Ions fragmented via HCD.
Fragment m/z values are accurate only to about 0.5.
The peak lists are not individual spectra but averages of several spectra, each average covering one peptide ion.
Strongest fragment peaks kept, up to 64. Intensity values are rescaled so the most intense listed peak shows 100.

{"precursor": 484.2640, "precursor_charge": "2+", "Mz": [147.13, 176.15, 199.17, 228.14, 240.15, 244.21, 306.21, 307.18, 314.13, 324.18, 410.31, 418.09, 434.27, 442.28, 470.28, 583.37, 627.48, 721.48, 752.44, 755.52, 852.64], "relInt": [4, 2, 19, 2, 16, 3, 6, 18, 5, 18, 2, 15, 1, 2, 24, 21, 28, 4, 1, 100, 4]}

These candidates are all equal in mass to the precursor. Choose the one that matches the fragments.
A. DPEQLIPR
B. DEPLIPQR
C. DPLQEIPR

A

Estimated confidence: 98%
Peak assignments: a3 314.13, b3-H2O 324.18, y7-H2O 2+ 418.09, a4 442.28, b4 470.28, b5 583.37, y6 755.52, y7 852.64